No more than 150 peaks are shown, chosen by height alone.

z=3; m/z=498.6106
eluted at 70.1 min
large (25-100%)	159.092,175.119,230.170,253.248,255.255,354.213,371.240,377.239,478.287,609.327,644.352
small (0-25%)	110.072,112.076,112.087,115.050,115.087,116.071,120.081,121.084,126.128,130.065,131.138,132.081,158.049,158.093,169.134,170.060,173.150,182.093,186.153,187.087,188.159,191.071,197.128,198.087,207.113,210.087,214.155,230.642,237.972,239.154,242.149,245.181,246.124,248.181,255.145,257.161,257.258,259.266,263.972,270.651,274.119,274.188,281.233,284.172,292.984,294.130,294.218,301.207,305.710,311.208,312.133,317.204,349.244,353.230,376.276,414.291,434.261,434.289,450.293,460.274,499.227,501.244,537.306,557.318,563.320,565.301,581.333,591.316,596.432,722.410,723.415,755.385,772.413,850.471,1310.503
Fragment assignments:
ion	m/z
y1 +R	175.119
y2 +V	274.188
y3 +P	371.240
y4 +W	557.318
y5 +S	644.352
y6 +Q	772.413
b1 +(+229.16)-F	377.239
b2 +T	478.287
b3 +M	609.327
b4 +L	722.410
b5 +Q	850.471
y1-NH3	158.093
y2-NH3	257.161
y3-H2O	353.230
y3-NH3	354.213
y4-NH3²⁺	270.651
y6-NH3	755.385
b2-H2O	460.274
b3-H2O	591.316
a1	349.244
a2	450.293
a3	581.333
PV-CO internal	169.134
PV internal	197.128
LQ-CO internal	214.155
LQ internal	242.149
SW-CO internal	246.124
SW internal	274.119
QSWP internal	499.227
immonium R-NH3	112.087
immonium F	120.081
immonium W	159.092
intact tag	230.170
reporter ion	126.128
reporter ion	131.138
immonium F M+1	121.084
b4 M+1	723.415
Peptide call: (+229.16)-FTMLQSWPVR
How sure: high, 99%
Mods: a TMT 6/10/11-plex tag on the N-terminus | Explained intensity: 72% | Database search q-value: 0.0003 | From protein: V-type proton ATPase catalytic subunit A (KIW84_076861, A0A9D4VYX9) | Protein positions: 205-214 | Protein's organism: Pisum sativum | Measured neutral mass: 1492.810 Da

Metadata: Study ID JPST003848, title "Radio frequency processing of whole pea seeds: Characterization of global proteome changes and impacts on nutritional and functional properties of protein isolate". Organism of origin: Lathyrus oleraceus subsp. oleraceus. Conditions of this sample: material: seed protein isolate. Proteins were proteolysed with trypsin. Acquired on Q Exactive.